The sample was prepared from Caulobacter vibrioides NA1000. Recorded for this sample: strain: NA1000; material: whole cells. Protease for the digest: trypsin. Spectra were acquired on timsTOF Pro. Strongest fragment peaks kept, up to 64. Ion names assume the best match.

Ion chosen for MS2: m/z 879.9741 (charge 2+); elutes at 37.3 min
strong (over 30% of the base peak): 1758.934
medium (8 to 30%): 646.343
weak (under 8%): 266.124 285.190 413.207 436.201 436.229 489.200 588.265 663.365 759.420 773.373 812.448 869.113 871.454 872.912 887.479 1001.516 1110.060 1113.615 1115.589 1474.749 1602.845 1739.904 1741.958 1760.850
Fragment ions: 436.201 -> y4, 646.343 -> y6, 759.420 -> y7, 887.479 -> y8, 1115.589 -> y10, 1474.749 -> y13, 1602.845 -> y14, 285.190 -> b3, 773.373 -> b7, 1113.615 -> b10, 871.454 -> precursor-NH3++, 489.200 -> internal PDFE, 588.265 -> internal PDFEV
Top candidate: GVKPDFEVQIPLSDSK (confidence 90%)
Mods: none
Formula: C79H127N19O26
Calculated monoisotopic mass: 1757.9200 Da
Error: +7.8 ppm
Share of listed intensity explained: 27%
Bonds covered: 8 of 15
Source protein: Flagellar hook protein FlgE (flgE, P35806)
Location: 326-341
Neutral mass: 1757.934 Da
Order not shown by the fragments: G1-V2, P4-F6, P11-L12, S13-K16